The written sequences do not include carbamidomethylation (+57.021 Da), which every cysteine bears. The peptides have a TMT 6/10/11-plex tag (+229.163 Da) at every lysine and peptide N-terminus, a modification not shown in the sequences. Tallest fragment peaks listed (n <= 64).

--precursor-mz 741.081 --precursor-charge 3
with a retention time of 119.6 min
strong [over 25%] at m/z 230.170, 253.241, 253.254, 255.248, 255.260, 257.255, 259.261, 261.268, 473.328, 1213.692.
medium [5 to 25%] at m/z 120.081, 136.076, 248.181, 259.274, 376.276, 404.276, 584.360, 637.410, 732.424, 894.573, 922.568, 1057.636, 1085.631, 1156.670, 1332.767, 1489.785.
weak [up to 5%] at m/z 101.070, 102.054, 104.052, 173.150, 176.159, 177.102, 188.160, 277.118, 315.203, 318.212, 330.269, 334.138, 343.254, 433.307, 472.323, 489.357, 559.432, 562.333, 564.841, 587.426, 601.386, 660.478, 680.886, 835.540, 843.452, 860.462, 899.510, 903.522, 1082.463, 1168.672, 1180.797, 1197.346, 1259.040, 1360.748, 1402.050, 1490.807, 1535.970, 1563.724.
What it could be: {"KTFSYAGFEMQPK": "99%"}
Formula: C95[13C]12H164N19[15N]3O26S; Calculated mass: 2220.2221 Da; Share of listed intensity explained: 43%; Backbone bonds with an ion: 11 of 12; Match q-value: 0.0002; Source protein: T-complex protein 1 subunit eta (MGAL_10B032682, A0A8B6BET1); Protein positions: 224-236; Protein's organism: Mytilus galloprovincialis; Residues the ladder does not order: T2-F3
Peak assignments: imm. Q = 101.070, imm. E = 102.054, imm. M = 104.052, imm. F = 120.081, imm. Y = 136.076, cleaved tag = 230.170, int(GFE) = 334.138, y1 = 376.276, y2 = 473.328, a1 = 559.432, y3-NH3 = 584.360, b1 = 587.426, y3 = 601.386, a2 = 660.478, b8 2+ = 680.886, y4 = 732.424, b3 = 835.540, y5-H2O = 843.452, a4 = 894.573, b4 = 922.568, a5 = 1057.636, b5 = 1085.631, b6 = 1156.670, b7 = 1213.692, a8 = 1332.767, b8 = 1360.748, b9 = 1489.785

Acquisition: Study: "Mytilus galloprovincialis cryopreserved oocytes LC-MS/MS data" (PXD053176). The material is from Mytilus galloprovincialis. Sample details: material: oocytes; multiplexed conditions: seawater control, DMSO 1.5 M, ethylene glycol 1.5 M, each cryoprotectant with flash freezing or monitored slow freezing; fraction: 7. Peptides were produced with trypsin as the protease. Spectra were acquired on LTQ Orbitrap Elite.